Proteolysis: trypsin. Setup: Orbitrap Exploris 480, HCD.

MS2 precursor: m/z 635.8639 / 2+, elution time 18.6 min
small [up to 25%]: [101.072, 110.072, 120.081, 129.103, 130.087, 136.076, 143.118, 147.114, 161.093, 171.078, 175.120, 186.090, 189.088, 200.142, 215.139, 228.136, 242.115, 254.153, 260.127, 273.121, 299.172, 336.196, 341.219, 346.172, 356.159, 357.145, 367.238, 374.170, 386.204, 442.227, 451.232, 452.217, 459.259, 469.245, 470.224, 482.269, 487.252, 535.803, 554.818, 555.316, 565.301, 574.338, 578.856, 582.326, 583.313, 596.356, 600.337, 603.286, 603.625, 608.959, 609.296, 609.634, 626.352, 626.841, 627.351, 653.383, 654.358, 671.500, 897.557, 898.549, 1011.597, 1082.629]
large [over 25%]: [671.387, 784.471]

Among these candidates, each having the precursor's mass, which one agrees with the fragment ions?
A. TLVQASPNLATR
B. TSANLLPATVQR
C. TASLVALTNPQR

(B)
Match counts for b and y ions: 6 for A, 13 for B and 3 for C.

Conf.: very strong, 99%
Fragment matches:
  101.072 Imm-Q
  161.093 a2
  171.078 b2-H2O
  175.120 y1
  186.090 int. AN
  189.088 b2
  200.142 int. NL-CO
  228.136 int. NL
  242.115 b3-H2O
  260.127 b3
  273.121 int. SAN
  299.172 int. ANL
  336.196 y6 2+
  341.219 int. NLL
  346.172 a4
  356.159 b4-H2O
  357.145 b4-NH3
  374.170 b4
  386.204 int. SANL
  459.259 a5
  469.245 b5-H2O
  470.224 b5-NH3
  487.252 b5
  574.338 y5
  582.326 b6-H2O
  583.313 b6-NH3
  600.337 b6
  627.351 precursor-NH3 2+
  653.383 y6-H2O
  654.358 y6-NH3
  671.387 y6
  784.471 y7
  897.557 y8
  1011.597 y9
  1082.629 y10